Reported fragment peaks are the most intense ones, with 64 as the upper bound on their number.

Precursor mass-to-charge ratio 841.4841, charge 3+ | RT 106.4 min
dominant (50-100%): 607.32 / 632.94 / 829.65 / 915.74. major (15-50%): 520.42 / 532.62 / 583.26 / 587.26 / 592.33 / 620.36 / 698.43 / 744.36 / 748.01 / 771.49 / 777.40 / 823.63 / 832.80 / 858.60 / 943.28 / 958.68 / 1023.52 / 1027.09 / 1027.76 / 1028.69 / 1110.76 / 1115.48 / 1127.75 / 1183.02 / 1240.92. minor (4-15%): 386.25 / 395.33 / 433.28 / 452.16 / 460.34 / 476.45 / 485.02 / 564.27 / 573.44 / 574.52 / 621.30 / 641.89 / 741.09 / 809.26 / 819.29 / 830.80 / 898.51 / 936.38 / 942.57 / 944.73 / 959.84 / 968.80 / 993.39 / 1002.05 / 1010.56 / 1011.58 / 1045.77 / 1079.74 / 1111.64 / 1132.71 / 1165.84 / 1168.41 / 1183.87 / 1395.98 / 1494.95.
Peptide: [TMT6plex]-GVNSPSPTITVLVLGNHSSGK[TMT6plex], probability 99%
PTMs: a TMT 6/10/11-plex tag on the N-terminus and a TMT 6/10/11-plex tag on K21; Formula: C105[13C]8H190N28[15N]2O34; Error: +1.4 ppm; Matched intensity: 53%; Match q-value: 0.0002; From protein: G domain-containing protein (PAPYR_382, A0ABQ8UYD6); Residues: 108-128; Species: Paratrimastix pyriformis; Measured neutral mass: 2521.430 Da; Order not shown by the fragments: G1-V2, N3-S4, P5-S6, P7-T8, I9-T10, G20-K21
What each peak is:
386.25 → b2
433.28 → y2
520.42 → y3
583.26 → b10-H2O(2+)
587.26 → b4
592.33 → b10(2+)
607.32 → y4
632.94 → b11-H2O(2+)
641.89 → b11(2+)
698.43 → b12(2+)
744.36 → y5
748.01 → b13(2+)
771.49 → b6
777.40 → y13(2+)
858.60 → y6
898.51 → y7-NH3
915.74 → y7
958.68 → b17(2+)
968.80 → y17(2+)
1002.05 → b18(2+)
1010.56 → y8-H2O
1011.58 → y8-H2O 13C
1028.69 → y8
1045.77 → b19(2+)
1127.75 → y9
1240.92 → y10
1395.98 → b12
1494.95 → b13

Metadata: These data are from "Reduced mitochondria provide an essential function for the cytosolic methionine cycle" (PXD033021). The sample analysed here came from Paratrimastix pyriformis. Experimental condition: material: cells; tmt channels: differential centrifugation subcellular fractions (LOPIT). The protease used was trypsin. Acquisition: CID on Orbitrap Fusion. Low-resolution MS/MS; allow 0.5 m/z on fragment masses.